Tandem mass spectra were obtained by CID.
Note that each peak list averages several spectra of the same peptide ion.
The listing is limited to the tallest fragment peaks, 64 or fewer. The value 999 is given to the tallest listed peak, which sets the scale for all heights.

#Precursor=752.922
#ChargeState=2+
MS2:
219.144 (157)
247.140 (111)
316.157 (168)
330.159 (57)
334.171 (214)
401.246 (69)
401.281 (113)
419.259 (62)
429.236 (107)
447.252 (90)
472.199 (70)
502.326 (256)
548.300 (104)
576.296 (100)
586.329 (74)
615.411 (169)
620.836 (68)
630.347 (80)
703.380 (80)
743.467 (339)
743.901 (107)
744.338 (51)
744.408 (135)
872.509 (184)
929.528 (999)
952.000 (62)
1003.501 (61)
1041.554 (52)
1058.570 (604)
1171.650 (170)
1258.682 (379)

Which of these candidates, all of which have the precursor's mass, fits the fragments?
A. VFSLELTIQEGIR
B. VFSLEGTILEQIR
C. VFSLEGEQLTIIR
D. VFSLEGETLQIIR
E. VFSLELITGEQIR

Option C: VFSLEGEQLTIIR. Matching the b and y ions to the spectrum gives 10 for A, 11 for B, 16 for C, 13 for D and 10 for E.

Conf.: firm
Matched peaks: [(929.528, "y8"), (1058.570, "y9"), (1258.682, "y11"), (743.467, "y6"), (502.326, "y4"), (334.171, "b3"), (872.509, "y7"), (1171.650, "y10"), (615.411, "y5"), (316.157, "b3-H2O"), (219.144, "a2"), (744.408, "precursor-NH3(2+)"), (401.281, "y3"), (247.140, "b2"), (743.901, "precursor-H2O(2+)"), (548.300, "a5"), (576.296, "b5"), (447.252, "b4"), (703.380, "y12(2+)"), (586.329, "y10(2+)"), (620.836, "y11-H2O(2+)"), (419.259, "a4"), (1003.501, "b9"), (330.159, "internal SLE"), (1041.554, "y9-NH3"), (744.338, "b7-H2O")]